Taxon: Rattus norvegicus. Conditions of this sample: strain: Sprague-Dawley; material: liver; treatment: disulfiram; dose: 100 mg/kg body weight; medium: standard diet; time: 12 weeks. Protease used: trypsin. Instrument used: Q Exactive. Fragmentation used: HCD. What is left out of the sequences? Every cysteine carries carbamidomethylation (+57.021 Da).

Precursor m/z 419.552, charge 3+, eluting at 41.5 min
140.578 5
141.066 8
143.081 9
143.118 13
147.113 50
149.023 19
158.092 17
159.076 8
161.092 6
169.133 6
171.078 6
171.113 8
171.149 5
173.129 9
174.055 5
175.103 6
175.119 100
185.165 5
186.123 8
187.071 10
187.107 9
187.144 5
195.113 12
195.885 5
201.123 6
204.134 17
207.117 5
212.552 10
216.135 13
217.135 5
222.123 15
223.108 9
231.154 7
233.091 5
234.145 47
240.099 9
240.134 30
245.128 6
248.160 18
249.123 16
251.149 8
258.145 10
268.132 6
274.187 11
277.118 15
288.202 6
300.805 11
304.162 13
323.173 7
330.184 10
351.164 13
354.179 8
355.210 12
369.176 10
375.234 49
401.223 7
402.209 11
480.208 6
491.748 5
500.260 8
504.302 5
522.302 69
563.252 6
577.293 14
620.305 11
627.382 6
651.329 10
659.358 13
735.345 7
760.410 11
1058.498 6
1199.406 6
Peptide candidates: {"(-17.03)-QKEQTHFTVR": "99%"}
Elemental formula: C55H85N17O17; Protein match: Large ribosomal subunit protein bL12m (Mrpl12, D3ZXF9); Position in protein: 202-211; Taxon: Rattus norvegicus
Matched peaks:
158.092	y1-NH3
173.129	int. TV-CO
175.119	y1
201.123	int. TV
222.123	b2-H2O
223.108	b2-NH3
240.134	b2
249.123	b4++
258.145	int. KE
274.187	y2
330.184	y5++
351.164	b3-H2O
369.176	b3
375.234	y3
480.208	b4-NH3
522.302	y4
659.358	y5
735.345	b6
760.410	y6